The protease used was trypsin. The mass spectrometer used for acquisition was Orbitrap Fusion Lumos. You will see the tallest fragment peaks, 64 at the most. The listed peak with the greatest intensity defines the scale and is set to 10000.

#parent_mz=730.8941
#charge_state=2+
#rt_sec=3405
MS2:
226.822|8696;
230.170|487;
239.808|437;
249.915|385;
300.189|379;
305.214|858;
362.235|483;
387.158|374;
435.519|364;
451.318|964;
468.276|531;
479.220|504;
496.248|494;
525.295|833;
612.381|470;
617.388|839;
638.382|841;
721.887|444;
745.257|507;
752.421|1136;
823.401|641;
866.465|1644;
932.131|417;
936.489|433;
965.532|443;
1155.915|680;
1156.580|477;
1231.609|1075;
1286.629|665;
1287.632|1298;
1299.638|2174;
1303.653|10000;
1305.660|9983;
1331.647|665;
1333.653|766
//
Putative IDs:
#1 [TMTpro]-GYLNNVTGYR | 99%
Mass error: -0.5 ppm | Matched intensity: 17% | Bond coverage: 6 of 9 | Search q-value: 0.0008 | Measured neutral mass: 1459.774 Da | Order not shown by the fragments: T7-R10
Matched peaks: b5+ at 866.465; b4+ at 752.421; cleaved tag at 305.214; b3+ at 638.382; b2+ at 525.295; y7+ at 823.401; y4-NH3+ at 479.220; y4+ at 496.248; b1+ at 362.235; prec-H2O++ at 721.887; b6+ at 965.532; y8+ at 936.489